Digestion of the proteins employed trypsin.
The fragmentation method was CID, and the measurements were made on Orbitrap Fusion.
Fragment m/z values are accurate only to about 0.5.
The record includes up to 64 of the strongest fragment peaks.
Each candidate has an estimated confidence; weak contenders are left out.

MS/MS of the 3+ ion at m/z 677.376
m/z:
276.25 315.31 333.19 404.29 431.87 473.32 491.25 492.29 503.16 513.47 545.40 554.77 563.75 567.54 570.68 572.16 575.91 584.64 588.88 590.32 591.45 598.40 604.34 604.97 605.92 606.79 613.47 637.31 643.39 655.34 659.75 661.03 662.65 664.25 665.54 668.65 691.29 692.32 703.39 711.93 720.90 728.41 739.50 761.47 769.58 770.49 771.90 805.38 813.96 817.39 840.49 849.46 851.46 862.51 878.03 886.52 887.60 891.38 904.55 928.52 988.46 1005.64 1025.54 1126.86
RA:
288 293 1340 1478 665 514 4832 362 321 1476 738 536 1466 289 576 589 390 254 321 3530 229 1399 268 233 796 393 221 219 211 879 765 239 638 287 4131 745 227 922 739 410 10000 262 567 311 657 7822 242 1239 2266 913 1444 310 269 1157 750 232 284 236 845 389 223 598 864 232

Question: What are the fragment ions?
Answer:
m/z 276.25: y2+ +TR
m/z 333.19: y3+ +G
m/z 491.25: y5+ +SA
m/z 590.32: y6+ +V
m/z 703.39: y7+ +L
m/z 817.39: y8+ +N
m/z 904.55: y9+ +S
m/z 1005.64: y10+ +T
m/z 613.47: y12++ +GY
m/z 545.40: b3+ +(+229.16)-TTI
m/z 692.32: b4+ +F
m/z 862.51: b6+ +LG
m/z 1025.54: b7+ +Y
m/z 513.47: b7++
m/z 563.75: b8++ +T
m/z 720.90: b11++ +SNL
m/z 770.49: b12++ +V
m/z 813.96: b13++ +S
m/z 849.46: b14++ +A
m/z 878.03: b15++ +G
m/z 928.52: b16++ +T
m/z 473.32: y5-H2O+
m/z 598.40: b9-H2O++
m/z 655.34: b10-H2O++
m/z 840.49: b14-H2O++
m/z 404.29: y4+ or a2+
m/z 492.29: y5+ iso1
m/z 591.45: y6+ iso1

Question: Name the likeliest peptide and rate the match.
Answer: (+229.16)-TTIFLGYTSNLVSAGTR
Posterior probability: 99%